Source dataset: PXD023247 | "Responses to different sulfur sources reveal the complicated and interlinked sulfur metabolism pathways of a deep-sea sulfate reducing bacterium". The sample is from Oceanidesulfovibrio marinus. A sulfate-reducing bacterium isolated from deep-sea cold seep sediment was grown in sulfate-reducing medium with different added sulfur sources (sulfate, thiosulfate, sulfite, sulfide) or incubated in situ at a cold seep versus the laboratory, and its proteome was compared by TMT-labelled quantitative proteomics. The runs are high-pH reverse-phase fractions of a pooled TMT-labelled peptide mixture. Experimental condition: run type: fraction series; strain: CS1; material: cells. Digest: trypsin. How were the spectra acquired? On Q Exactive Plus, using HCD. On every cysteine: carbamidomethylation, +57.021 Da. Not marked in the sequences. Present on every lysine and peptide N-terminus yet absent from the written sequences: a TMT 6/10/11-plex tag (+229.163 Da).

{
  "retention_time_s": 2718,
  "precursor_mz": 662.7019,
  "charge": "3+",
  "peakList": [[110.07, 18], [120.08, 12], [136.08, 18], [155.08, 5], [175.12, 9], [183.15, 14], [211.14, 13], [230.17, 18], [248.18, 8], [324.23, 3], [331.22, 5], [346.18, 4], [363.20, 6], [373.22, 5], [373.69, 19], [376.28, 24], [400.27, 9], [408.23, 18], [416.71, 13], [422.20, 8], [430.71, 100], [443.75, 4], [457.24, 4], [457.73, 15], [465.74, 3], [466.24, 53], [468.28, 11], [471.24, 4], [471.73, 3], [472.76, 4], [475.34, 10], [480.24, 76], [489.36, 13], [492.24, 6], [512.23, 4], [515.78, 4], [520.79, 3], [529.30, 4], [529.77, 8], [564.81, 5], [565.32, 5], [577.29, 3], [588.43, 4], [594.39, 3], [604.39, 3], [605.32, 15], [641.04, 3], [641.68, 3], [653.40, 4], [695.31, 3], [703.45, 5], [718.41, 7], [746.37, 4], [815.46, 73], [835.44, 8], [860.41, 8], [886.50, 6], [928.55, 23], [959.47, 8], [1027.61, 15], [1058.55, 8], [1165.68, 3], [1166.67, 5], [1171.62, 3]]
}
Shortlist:
1. THYDNVVLPLLESTR | 0.99
Theoretical neutral mass: 1985.0785 Da; Precursor error: +2.7 ppm; Cleavages seen: 12 of 14; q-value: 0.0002; Protein: Tetratricopeptide repeat protein (DQK91_19970, A0A6P1ZDE5); Protein positions: 73-87
What each peak is: 110.07 -> imm H; 136.08 -> imm Y; 175.12 -> y1; 183.15 -> internal LP-CO; 211.14 -> internal LP; 230.17 -> intact tag; 324.23 -> internal LPL; 331.22 -> b1; 363.20 -> y3; 373.69 -> b4^2+; 408.23 -> y7^2+; 422.20 -> b5-NH3^2+; 430.71 -> b5^2+; 468.28 -> b2; 471.24 -> b6-H2O^2+; 471.73 -> b6-NH3^2+; 480.24 -> b6^2+; 492.24 -> y4; 529.77 -> b7^2+; 605.32 -> y5; 718.41 -> y6; 746.37 -> b4; 815.46 -> y7; 860.41 -> b5; 928.55 -> y8; 959.47 -> b6; 1027.61 -> y9; 1058.55 -> b7; 1171.62 -> b8